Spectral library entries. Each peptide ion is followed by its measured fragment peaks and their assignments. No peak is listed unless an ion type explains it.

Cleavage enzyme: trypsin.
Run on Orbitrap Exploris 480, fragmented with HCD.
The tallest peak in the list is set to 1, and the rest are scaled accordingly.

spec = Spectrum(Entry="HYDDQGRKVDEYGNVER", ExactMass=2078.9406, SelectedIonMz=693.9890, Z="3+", ms2={
    101.071: (0.026, "Q immonium"),
    102.055: (0.122, "E immonium"),
    110.071: (1.000, "H immonium"),
    136.076: (0.030, "Y immonium"),
    175.119: (0.198, "y1"),
    273.135: (0.294, "a2"),
    301.130: (0.333, "b2"),
    398.146: (0.028, "b3-H2O"),
    416.156: (0.052, "b3"),
    436.686: (0.031, "b7++"),
    500.737: (0.043, "b8++"),
    531.184: (0.136, "b4"),
    550.268: (0.043, "b9++"),
    574.296: (0.036, "y5"),
    607.782: (0.187, "b10++"),
    648.301: (0.083, "y16+++"),
    672.302: (0.062, "b11++"),
    687.988: (0.199, "parent-H2O+++"),
    688.317: (0.379, "parent-NH3+++"),
    711.357: (0.044, "y12++"),
    737.360: (0.083, "y6"),
    766.880: (0.040, "y13-NH3++"),
    775.390: (0.413, "y13++"),
    832.904: (0.223, "y14++"),
    839.372: (0.038, "b14++"),
    866.402: (0.219, "y7"),
    881.906: (0.060, "y15-NH3++"),
    890.418: (0.858, "y15++"),
    953.424: (0.084, "b16++"),
    962.939: (0.034, "y16-H2O++"),
    963.441: (0.070, "y16-NH3++"),
    971.949: (0.997, "y16++"),
    981.431: (0.075, "y8"),
    1080.494: (0.034, "y9"),
    1208.585: (0.031, "y10")
})
Reliability: 0.99